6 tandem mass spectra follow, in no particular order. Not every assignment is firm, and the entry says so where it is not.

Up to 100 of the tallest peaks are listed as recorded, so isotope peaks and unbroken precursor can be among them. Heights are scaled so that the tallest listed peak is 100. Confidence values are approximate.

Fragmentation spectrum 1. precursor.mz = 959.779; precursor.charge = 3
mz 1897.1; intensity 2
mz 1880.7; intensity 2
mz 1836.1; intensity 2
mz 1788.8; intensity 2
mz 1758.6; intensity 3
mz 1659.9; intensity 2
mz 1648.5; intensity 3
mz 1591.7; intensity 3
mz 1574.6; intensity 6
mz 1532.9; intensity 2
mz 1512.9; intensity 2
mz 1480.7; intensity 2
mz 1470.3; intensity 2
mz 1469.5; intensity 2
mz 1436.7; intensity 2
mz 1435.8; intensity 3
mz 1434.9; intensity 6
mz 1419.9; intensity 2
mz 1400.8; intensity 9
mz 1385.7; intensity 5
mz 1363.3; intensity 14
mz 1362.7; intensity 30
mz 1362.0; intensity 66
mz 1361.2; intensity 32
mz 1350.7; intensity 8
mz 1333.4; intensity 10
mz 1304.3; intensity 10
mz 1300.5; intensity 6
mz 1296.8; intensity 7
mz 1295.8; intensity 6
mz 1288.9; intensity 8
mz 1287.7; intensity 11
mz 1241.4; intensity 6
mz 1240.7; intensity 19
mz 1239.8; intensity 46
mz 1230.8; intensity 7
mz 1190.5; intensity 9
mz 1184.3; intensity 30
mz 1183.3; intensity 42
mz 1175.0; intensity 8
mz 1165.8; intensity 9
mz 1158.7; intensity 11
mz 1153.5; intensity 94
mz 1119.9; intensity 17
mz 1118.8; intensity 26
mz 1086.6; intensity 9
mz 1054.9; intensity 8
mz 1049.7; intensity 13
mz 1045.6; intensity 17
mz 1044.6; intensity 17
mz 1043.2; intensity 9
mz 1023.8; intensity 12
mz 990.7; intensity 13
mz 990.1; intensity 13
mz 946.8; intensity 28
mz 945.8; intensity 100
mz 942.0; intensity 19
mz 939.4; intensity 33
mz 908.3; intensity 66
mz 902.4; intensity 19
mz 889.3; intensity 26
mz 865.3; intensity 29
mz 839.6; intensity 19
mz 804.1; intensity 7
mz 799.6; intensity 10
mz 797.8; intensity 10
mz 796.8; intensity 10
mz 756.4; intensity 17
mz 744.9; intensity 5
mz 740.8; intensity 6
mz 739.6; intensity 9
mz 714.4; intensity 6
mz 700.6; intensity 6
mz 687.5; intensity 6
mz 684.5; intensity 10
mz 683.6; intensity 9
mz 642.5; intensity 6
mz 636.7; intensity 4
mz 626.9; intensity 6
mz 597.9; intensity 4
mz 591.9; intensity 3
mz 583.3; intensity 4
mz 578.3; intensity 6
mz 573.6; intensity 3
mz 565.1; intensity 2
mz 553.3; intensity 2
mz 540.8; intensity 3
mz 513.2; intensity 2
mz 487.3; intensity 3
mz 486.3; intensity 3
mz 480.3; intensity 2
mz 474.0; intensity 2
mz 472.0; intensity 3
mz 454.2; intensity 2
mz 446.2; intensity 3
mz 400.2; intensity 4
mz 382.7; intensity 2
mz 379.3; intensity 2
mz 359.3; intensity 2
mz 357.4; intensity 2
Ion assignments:
y5: 578.3
y9: 1086.6
y14^2: 839.6
y17^2 +AVM: 990.1
y19^2 +EQ: 1118.8
y20^2 +E: 1183.3
y21^2 +L: 1239.8
y22^2 +E: 1304.3
y24^2 +GG: 1361.2
b4: 400.2
b5 +L: 513.2
b6 +E: 642.5
y16-H2O^2 or y16-NH3^2: 945.8
Peptide call: [+43.0058]-IGGELEEQAVMLEDFSHELESTQSR
How sure: weak, 40%

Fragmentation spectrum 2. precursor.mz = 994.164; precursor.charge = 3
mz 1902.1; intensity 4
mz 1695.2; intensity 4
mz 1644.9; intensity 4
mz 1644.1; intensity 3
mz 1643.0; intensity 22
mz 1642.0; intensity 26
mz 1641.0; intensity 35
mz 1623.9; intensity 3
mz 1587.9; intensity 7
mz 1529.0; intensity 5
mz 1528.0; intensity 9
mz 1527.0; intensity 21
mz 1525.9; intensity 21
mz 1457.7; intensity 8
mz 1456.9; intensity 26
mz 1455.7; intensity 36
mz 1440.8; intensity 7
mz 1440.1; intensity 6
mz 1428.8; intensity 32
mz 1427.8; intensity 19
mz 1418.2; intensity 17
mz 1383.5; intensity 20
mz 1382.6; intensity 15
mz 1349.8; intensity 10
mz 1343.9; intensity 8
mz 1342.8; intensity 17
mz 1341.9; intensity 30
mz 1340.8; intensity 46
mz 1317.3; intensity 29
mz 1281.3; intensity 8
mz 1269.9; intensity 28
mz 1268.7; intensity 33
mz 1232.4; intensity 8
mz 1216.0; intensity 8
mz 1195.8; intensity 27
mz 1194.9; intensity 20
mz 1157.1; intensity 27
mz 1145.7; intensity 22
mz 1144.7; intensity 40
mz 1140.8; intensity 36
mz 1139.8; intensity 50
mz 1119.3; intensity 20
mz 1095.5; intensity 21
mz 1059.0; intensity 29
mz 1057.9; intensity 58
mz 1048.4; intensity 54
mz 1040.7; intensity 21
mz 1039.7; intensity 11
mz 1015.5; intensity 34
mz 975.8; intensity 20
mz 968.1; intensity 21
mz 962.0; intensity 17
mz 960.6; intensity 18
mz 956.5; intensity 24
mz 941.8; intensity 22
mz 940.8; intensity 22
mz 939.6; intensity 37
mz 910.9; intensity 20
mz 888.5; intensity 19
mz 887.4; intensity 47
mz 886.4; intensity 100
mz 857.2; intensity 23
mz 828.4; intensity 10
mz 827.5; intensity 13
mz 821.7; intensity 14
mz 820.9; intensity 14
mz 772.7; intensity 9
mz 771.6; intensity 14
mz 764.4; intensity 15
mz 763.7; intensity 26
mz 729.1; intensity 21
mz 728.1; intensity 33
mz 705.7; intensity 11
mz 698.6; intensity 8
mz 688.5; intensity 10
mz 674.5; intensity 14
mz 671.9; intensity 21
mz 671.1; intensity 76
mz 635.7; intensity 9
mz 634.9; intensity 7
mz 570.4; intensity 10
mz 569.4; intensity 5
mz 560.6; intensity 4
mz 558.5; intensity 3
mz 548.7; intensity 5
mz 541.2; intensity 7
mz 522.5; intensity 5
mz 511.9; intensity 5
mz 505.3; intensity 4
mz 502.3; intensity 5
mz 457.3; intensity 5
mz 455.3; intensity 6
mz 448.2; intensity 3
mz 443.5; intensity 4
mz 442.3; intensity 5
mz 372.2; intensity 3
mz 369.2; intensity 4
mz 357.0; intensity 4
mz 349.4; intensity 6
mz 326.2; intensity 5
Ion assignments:
y3 +MAK: 349.4
y4 +V: 448.2
y6 +PE: 674.5
y8 +PD: 886.4
y9 +E: 1015.5
y10 +E: 1144.7
y12 +PV: 1340.8
y12^2: 671.1
y13 +D: 1455.7
y15^2 +WA: 857.2
b8: 939.6
b9 +T: 1040.7
b10 +V: 1139.8
b11 +E: 1268.7
b11^2: 634.9
b13 +WA: 1525.9
b13^2: 763.7
b14 +D: 1641.0
b14^2: 820.9
b18^2: 1048.4
b24^2: 1382.6
b25^2 +A: 1418.2
y17-H2O^2: 962.0
b14-NH3: 1623.9
b4 or b10^2: 570.4
b12^2 or y13^2: 728.1
y8+i: 887.4
b8+i: 940.8
b10+i: 1140.8
y10+i: 1145.7
b11+i: 1269.9
y12+i: 1341.9
b13+i: 1527.0
b14+i: 1642.0
Peptide call: [+57.0215]-VKVWGNVVTVEWADPVEEPDPEVMAK
How sure: weak, 55%
Close rivals: VK[+57.0215]VWGNVVTVEWADPVEEPDPEVMAK (very weak, 20%)

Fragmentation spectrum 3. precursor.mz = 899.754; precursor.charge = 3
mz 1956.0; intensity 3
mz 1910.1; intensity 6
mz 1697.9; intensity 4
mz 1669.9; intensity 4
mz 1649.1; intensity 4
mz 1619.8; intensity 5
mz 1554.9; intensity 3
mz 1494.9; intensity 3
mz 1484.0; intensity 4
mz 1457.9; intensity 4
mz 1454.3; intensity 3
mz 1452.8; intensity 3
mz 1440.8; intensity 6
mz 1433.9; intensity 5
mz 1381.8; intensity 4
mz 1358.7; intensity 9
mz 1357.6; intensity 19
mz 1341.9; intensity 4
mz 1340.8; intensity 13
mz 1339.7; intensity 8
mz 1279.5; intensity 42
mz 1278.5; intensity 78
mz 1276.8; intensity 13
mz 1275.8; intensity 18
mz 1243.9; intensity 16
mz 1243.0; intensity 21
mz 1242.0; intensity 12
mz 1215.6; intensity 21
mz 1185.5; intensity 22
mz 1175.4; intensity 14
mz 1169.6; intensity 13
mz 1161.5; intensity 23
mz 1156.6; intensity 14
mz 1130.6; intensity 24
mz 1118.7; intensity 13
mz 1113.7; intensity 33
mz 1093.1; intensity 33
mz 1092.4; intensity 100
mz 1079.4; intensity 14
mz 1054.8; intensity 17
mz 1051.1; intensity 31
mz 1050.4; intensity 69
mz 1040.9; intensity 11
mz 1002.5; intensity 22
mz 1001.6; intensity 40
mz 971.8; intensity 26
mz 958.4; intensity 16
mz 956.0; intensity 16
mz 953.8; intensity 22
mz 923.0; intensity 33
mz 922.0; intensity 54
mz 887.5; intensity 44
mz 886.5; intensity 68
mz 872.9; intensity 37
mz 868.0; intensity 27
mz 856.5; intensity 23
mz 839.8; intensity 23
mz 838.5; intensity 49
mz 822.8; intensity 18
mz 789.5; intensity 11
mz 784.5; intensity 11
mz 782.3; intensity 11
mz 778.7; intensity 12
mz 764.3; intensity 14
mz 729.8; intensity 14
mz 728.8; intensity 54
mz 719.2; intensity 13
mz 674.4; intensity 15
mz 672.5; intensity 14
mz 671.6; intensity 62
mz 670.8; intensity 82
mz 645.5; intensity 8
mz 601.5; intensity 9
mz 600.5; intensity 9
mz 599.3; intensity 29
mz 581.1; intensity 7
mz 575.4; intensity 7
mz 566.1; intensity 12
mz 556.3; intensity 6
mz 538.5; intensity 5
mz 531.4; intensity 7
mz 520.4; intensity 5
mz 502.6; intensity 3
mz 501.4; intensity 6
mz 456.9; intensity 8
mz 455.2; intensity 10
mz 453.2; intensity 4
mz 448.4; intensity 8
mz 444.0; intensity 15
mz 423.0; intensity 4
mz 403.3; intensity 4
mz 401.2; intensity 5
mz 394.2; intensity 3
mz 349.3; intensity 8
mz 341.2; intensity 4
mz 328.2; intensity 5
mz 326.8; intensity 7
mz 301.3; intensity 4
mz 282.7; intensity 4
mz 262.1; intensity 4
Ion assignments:
y3 +MAK: 349.3
y4 +V: 448.4
y6 +PE: 674.4
y7 +D: 789.5
y8 +P: 886.5
y8^2: 444.0
y9 +D: 1001.6
y9^2: 501.4
y10 +E: 1130.6
y10^2: 566.1
y12 +PI: 1340.8
y12^2: 670.8
y13^2 +D: 728.8
y14^2 +A: 764.3
y19^2: 1050.4
y21^2 +NV: 1156.6
y22^2 +G: 1185.5
y23^2 +W: 1278.5
b5: 599.3
b8 +GTV: 856.5
b12: 1357.6
b14^2 +PI: 784.5
b21^2: 1175.4
b8-H2O: 838.5
b12-H2O: 1339.7
a2: 301.3
b5+i: 600.5
y8+i: 887.5
y9+i: 1002.5
y12+i: 1341.9
b12+i: 1358.7
Peptide call: [+43.0058]-VWGNVGTVEWADPIEDPDPEVMAK
How sure: strong, 85%

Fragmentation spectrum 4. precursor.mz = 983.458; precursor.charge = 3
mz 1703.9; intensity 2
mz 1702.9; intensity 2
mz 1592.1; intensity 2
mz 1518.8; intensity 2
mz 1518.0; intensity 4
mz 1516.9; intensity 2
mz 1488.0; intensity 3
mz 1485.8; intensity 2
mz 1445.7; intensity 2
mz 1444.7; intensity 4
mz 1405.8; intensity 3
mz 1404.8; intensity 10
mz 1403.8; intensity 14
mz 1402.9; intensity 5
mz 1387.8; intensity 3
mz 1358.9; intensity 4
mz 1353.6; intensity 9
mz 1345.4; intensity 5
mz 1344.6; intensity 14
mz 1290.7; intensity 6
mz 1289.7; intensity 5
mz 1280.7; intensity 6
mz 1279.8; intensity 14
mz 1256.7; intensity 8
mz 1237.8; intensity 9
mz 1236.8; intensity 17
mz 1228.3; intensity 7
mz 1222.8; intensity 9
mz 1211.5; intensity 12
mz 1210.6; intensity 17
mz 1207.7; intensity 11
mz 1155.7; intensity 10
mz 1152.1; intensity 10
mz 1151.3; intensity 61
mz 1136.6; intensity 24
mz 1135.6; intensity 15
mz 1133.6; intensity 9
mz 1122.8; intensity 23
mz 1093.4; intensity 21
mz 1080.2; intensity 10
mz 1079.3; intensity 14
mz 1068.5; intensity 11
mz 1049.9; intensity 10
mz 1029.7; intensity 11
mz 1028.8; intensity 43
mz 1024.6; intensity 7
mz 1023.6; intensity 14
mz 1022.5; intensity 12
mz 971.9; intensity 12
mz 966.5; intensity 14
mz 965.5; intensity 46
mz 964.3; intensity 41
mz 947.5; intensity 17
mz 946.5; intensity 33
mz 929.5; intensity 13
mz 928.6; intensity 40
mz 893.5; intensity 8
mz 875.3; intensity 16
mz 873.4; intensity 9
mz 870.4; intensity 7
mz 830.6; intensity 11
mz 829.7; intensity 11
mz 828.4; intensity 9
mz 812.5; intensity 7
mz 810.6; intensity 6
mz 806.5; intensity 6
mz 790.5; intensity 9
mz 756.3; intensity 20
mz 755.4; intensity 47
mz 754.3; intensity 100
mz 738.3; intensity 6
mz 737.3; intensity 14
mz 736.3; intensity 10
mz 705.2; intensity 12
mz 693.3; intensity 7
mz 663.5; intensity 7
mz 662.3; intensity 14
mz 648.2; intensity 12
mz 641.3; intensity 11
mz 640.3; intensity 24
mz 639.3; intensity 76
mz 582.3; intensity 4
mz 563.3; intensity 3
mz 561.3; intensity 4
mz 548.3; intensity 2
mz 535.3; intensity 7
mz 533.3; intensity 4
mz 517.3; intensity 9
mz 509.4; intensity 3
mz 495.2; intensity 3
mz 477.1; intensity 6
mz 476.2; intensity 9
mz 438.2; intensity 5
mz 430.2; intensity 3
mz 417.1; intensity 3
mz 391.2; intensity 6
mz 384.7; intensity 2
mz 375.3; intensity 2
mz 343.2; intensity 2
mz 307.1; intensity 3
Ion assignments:
y4: 476.2
y5 +W: 662.3
y6 +Q: 790.5
y8 +DY: 1068.5
y9 +S: 1155.7
y10 +T: 1256.7
y16^2: 928.6
y18^2 +AE: 1028.8
y19^2 +T: 1079.3
y20^2 +S: 1122.8
y21^2 +G: 1151.3
y22^2 +I: 1207.7
y24^2 +SG: 1279.8
b3 +[+43.0058]-SIF: 391.2
b5 +SG: 535.3
b6 +I: 648.2
b7 +G: 705.2
b9 +ST: 893.5
b10 +A: 964.3
b11 +E: 1093.4
b13 +PV: 1289.7
b23^2: 1236.8
y3-H2O: 343.2
b5-H2O: 517.3
b9-H2O: 875.3
b10-H2O: 946.5
y5+i: 663.5
b10-H2O+i: 947.5
Peptide call: [+43.0058]-SIFSGIGSTAEPVSQSTTSDYQWDVSR
How sure: strong, 90%

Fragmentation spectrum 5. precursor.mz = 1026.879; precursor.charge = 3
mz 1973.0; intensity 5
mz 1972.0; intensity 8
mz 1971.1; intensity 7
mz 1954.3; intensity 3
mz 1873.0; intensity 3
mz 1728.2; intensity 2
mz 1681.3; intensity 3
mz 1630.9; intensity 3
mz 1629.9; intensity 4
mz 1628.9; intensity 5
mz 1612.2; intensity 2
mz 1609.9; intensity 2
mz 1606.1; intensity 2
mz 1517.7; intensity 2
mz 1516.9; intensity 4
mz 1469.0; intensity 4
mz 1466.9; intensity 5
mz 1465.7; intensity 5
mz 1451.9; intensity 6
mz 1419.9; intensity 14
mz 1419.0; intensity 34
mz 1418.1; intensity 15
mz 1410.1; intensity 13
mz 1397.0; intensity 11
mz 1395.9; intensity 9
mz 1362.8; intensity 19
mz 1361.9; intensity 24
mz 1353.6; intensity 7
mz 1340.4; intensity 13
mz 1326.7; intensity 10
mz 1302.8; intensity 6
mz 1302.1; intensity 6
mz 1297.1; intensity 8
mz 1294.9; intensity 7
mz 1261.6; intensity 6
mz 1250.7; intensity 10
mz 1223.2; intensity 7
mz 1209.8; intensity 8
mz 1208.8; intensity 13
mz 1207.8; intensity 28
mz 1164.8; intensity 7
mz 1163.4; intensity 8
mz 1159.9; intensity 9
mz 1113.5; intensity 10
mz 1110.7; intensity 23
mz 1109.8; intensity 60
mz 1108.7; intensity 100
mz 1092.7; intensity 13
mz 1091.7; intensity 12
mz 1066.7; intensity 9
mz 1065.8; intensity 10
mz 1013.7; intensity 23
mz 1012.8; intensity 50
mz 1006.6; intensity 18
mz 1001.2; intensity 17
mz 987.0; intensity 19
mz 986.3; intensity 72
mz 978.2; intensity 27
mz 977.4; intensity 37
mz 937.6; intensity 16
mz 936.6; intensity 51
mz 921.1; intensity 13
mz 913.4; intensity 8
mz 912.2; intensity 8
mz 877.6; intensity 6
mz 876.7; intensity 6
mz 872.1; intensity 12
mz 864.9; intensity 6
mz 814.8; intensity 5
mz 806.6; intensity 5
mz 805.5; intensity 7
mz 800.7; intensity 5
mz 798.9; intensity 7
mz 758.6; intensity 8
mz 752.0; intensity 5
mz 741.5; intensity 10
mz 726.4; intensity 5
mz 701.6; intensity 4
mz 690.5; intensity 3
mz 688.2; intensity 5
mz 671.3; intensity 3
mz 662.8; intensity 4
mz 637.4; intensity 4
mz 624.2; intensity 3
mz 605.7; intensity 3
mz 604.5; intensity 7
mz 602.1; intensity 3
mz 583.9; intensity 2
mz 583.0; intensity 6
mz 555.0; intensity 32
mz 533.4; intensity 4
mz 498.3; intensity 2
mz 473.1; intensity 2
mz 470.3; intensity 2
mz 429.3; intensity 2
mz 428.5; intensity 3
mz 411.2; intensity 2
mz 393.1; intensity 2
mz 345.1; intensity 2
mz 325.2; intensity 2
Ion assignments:
y4: 428.5
y7 +ELA: 741.5
y10 +PVK[+43.0058]: 1108.7
y10^2: 555.0
y11 +V: 1207.8
y11^2: 604.5
b10: 1113.5
b14^2: 758.6
b15 +L: 1628.9
b15^2: 814.8
b16^2 +N: 872.1
b17^2 +E: 936.6
b18 +V: 1971.1
b18^2: 986.3
y4-NH3: 411.2
y10-NH3: 1091.7
b18-H2O^2 or b18-NH3^2: 977.4
y25^2 or b25^2: 1361.9
b26-NH3^2 or y26-NH3^2: 1410.1
b26^2 or y26^2: 1418.1
y10+i: 1109.8
y11+i: 1208.8
b15+i: 1629.9
b18+i: 1972.0
Peptide call: DKLDGNELDLSLSDLNEVPVK[+43.0058]ELAALPK
How sure: very weak, 35%

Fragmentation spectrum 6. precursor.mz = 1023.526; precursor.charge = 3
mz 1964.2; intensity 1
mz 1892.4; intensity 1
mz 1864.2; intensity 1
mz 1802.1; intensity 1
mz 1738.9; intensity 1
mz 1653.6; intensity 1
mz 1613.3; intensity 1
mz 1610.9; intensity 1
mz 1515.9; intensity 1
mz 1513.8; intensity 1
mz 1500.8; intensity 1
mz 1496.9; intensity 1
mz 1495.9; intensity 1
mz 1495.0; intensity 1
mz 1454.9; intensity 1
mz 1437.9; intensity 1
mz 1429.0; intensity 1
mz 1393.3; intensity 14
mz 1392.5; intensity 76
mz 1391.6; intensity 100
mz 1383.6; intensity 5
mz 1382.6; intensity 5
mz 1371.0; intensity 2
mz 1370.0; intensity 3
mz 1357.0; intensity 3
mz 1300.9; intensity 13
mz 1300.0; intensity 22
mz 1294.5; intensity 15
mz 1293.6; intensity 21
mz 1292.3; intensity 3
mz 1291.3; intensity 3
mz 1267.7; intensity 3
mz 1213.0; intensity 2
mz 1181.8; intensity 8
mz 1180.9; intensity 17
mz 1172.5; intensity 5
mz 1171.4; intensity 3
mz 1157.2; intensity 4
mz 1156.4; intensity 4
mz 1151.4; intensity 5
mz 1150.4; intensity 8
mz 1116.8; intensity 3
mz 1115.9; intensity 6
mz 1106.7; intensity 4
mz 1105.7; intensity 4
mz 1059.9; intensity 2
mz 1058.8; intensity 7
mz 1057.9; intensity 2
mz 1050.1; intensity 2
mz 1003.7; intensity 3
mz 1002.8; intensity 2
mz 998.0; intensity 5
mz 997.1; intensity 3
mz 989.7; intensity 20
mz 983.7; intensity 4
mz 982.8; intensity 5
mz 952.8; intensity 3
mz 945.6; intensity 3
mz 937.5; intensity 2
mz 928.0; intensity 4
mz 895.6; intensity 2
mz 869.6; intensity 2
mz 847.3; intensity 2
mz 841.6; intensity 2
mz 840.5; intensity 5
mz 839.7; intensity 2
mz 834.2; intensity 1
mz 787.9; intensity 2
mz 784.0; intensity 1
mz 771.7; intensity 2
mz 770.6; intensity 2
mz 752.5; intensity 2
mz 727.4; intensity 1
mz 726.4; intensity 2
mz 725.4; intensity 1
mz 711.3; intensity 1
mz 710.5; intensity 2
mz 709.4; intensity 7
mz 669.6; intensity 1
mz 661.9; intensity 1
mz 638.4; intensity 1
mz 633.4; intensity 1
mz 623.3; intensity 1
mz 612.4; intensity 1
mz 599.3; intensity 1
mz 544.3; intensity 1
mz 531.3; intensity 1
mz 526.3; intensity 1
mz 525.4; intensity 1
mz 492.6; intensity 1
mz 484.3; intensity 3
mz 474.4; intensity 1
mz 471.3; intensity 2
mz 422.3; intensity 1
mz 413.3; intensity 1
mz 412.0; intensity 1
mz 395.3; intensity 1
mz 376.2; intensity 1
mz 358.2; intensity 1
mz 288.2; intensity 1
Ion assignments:
y5: 484.3
y7 +PQ: 709.4
y8 +M: 840.5
y11 +PPA: 1105.7
y22^2: 1150.4
y25^2 +PTT: 1300.0
b18^2: 982.8
b22^2: 1180.9
b24^2 +PQ: 1293.6
b26^2 +PV: 1391.6
y7+i: 710.5
y8+i: 841.6
y11+i: 1106.7
Peptide call: DEILPTTPISEQKGGK[+43.0058]PEPPAMPQPVPTA
How sure: very weak, 30%
Close rivals: DEILPTTPISEQK[+43.0058]GGKPEPPAMPQPVPTA (very weak, 10%)

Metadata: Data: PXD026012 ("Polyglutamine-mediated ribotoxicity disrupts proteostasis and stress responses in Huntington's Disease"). Species in the dataset: Homo sapiens and Mus musculus. The proteins were cleaved with trypsin. Expect fragment mass errors of up to 0.5 m/z.